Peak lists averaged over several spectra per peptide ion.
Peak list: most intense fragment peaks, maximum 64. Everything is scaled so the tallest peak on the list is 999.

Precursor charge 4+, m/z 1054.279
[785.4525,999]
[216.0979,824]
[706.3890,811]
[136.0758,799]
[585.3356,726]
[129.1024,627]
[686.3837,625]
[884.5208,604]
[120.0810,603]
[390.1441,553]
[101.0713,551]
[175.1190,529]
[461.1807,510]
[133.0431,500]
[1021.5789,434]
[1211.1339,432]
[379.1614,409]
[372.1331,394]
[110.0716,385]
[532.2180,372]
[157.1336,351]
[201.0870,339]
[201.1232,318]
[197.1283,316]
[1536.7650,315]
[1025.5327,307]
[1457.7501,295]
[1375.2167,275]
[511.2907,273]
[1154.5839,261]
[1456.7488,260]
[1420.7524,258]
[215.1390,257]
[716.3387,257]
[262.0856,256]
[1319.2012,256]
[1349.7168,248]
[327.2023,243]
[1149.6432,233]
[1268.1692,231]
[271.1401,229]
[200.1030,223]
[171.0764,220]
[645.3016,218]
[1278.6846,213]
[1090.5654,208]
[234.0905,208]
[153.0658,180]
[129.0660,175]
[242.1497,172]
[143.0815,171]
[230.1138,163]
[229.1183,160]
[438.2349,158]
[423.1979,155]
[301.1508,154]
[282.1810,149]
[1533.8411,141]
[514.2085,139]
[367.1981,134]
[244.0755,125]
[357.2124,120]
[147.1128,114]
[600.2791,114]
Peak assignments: 175.1190 y_1 +R | 585.3356 y_5 | 686.3837 y_6 +T | 785.4525 y_7 +V | 884.5208 y_8 +V | 1021.5789 y_9 +H | 511.2907 y_9(2+) | 1149.6432 y_10 +Q | 1278.6846 y_11 +E | 1349.7168 y_12 +A | 1420.7524 y_13 +A | 1533.8411 y_14 +L | 1025.5327 y_19(2+) | 1154.5839 y_21(2+) +EE | 1211.1339 y_22(2+) +L | 1375.2167 y_25(2+) +NTL | 1456.7488 y_26(2+) +Y | 1536.7650 y_27(2+) +C[Carbamidomethyl] | 262.0856 b_2 +C[Carbamidomethyl]T | 390.1441 b_3 +Q | 461.1807 b_4 +A | 532.2180 b_5 +A | 645.3016 b_6 +L | 716.3387 b_7 +A | 244.0755 b_2-H2O | 372.1331 b_3-H2O | 514.2085 b_5-H2O | 133.0431 a_1 | 234.0905 a_2 | 143.0815 internal AA | 197.1283 internal TL-H2O | 200.1030 internal QA | 201.0870 internal AE | 201.1232 internal VT | 215.1390 internal TL | 216.0979 internal NT | 230.1138 internal TQ | 271.1401 internal QAA | 282.1810 internal PAL | 301.1508 internal TQA | 327.2023 internal AALA | 379.1614 internal YNT | 101.0713 immonium Q | 110.0716 immonium H | 136.0758 immonium Y
Leading candidate: C[Carbamidomethyl]TQAALALAELC[Carbamidomethyl]YNTLLEEGEKAMLAAEQHVVTPALER
Certainty: 99%
Molecular formula: C181H297N49O60S3
Calculated mass: 4213.0858 Da
Intensity explained: 76%
From protein: Glycerol dehydrogenase (gldA, P0A9S5)
Residues: 195-232
Species: Escherichia coli
Order taken from the database: C1-T2, L8-L11, N14-L16, G20-M24, P34-E37

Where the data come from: The analysed material came from Escherichia coli. Fragmentation: HCD.